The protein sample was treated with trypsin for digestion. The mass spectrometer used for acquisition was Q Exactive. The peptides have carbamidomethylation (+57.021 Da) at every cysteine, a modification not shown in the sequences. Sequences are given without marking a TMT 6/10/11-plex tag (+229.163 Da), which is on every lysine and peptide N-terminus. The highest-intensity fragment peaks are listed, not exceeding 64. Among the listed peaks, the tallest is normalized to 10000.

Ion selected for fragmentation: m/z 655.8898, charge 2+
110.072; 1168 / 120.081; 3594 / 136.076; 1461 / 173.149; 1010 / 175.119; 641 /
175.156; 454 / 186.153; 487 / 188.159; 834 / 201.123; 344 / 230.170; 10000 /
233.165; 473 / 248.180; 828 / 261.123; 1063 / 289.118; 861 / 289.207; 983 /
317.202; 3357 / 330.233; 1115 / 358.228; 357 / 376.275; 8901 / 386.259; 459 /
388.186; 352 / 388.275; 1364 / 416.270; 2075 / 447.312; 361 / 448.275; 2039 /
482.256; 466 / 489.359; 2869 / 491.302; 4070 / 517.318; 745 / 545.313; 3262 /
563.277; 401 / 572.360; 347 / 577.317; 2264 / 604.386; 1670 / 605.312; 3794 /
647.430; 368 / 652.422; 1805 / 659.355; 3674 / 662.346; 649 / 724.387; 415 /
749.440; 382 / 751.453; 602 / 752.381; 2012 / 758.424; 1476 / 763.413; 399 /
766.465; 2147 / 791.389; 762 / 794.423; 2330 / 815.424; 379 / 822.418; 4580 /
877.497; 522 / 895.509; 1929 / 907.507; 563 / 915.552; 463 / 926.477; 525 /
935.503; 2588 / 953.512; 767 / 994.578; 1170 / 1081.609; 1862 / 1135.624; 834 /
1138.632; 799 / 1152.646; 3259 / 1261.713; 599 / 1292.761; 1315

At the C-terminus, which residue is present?
Lysine [K].

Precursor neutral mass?
The neutral mass is 1309.765 Da, from (m/z − 1.00728) × 2.

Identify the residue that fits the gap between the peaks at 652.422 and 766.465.
The peaks are 114.043 apart, matching asparagine (N) with residue mass 114.043.

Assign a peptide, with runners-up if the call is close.
SVENYIK (very strong, 99%)

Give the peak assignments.
- imm Y, 136.076
- tag ion, 230.170
- a(1), 289.207
- b(1), 317.202
- y(1), 376.275
- a(2), 388.275
- b(2), 416.270
- y(2), 489.359
- a(3), 517.318
- b(3), 545.313
- y(3), 652.422
- b(4), 659.355
- y(4)-NH3, 749.440
- y(4), 766.465
- a(5), 794.423
- b(5), 822.418
- y(5)-H2O, 877.497
- y(5), 895.509
- a(6), 907.507
- b(6), 935.503
- y(6), 994.578

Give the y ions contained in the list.
y1, y2, y3, y4, y5 and y6.

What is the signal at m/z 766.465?
The peak at m/z 766.465 comes from y(4), that is, the last 4 residues (NYIK), charge 1+.